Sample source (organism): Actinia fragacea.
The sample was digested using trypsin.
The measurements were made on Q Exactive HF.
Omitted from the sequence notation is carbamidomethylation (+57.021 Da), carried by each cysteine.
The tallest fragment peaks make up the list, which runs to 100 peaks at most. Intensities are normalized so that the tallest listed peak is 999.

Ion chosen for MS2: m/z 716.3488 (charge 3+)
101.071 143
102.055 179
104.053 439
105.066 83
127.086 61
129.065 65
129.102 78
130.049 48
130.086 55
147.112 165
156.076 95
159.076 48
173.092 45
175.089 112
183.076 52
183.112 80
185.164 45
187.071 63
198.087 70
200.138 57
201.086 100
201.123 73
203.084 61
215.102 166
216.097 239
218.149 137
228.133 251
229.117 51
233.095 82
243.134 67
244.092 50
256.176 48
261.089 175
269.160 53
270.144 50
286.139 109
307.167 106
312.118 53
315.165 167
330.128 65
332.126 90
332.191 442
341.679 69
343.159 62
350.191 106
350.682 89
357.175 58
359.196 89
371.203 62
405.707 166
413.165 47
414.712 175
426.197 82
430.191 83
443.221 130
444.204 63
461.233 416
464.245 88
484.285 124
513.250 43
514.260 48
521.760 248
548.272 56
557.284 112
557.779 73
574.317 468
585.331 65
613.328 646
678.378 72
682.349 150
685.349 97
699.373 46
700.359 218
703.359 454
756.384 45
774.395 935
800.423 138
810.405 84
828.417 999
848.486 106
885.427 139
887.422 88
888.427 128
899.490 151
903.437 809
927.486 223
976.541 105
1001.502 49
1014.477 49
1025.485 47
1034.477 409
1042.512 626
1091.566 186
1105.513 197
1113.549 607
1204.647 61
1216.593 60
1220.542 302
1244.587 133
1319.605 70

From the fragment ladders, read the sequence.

The precursor at m/z 716.3488, charge 3+, has a neutral mass of 2146.025 Da.

y ions in order from the C-terminus, measured from water plus a proton (19.018):
y1 147.112: +128.094 = K
y2 218.149: +71.037 = A
y3 332.191: +114.042 = N
y4 461.233: +129.042 = E
y5 574.317: +113.084 = L/I
y6 703.359: +129.042 = E
y7 774.395: +71.036 = A
y8 903.437: +129.042 = E
y9 1034.477: +131.040 = M
y10 1105.513: +71.036 = A
y11 1220.542: +115.029 = D
y12 1319.605: +99.063 = V
What remains between the final y ion and the whole peptide (MH+)? 827.43 = an unassigned stretch

b series, reading in from the N-terminus, initial value a proton (1.007):
b2 256.176: +255.169 = tentatively R + V, order unknown
b3 371.203: +115.027 = D
b4 484.285: +113.082 = L/I
b5 613.328: +129.043 = E
b6 700.359: +87.031 = S
b7 828.417: +128.058 = Q
b8 927.486: +99.069 = V
b9 1042.512: +115.026 = D
b10 1113.549: +71.037 = A
b11 1244.587: +131.038 = M

Putting the steps together: {255.169}DLESQVDAMEAELENAK. This is not a full sequence. L = Leu or Ile.

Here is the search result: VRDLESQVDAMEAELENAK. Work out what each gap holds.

VR weighs 255.170, for the gap of 255.169.
Total: 2146.021 Da calculated, 2146.025 Da from the precursor.

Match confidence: 99%
Labelled peaks: 101.071 = immonium Q, 102.055 = immonium E, 104.053 = immonium M, 129.102 = y1-18, 130.086 = y1-17, 147.112 = y1, 159.076 = int. DA-28, 173.092 = int. EA-28, 175.089 = int. AM-28, 183.076 = int. EA-18, 187.071 = int. DA, 198.087 = int. SQ-18, 200.138 = y2-18, 201.086 = int. EA, 201.123 = y2-17, 203.084 = int. AM, 215.102 = int. VD, 216.097 = int. SQ, 218.149 = y2, 228.133 = int. QV, 229.117 = int. DL, 233.095 = int. ME-28, 243.134 = int. LE, 244.092 = int. EN, 256.176 = b2, 261.089 = int. ME, 286.139 = int. VDA, 307.167 = b5^2+, 312.118 = int. EAE-18, 315.165 = y3-17, 330.128 = int. EAE, 332.126 = int. AME, 332.191 = y3, 341.679 = b6-18^2+, 343.159 = int. QVD, 350.682 = b6^2+, 357.175 = int. LEN, 371.203 = b3, 405.707 = b7-18^2+, 414.712 = b7^2+, 430.191 = int. SQVD, 443.221 = y4-18, 444.204 = y4-17, 461.233 = y4, 464.245 = b8^2+, 484.285 = b4, 513.250 = b9-17^2+, 514.260 = int. RDLE, 521.760 = b9^2+, 548.272 = b10-18^2+, 574.317 = y5, 585.331 = a5, 613.328 = b5, 682.349 = b6-18, 685.349 = y6-18, 700.359 = b6, 703.359 = y6, 756.384 = y7-18, 774.395 = y7, 800.423 = a7, 810.405 = b7-18, 828.417 = b7, 885.427 = y8-18, 899.490 = a8, 903.437 = y8, 927.486 = b8, 1025.485 = b9-17, 1034.477 = y9, 1042.512 = b9, 1105.513 = y10, 1113.549 = b10, 1216.593 = a11, 1220.542 = y11, 1244.587 = b11, 1319.605 = y12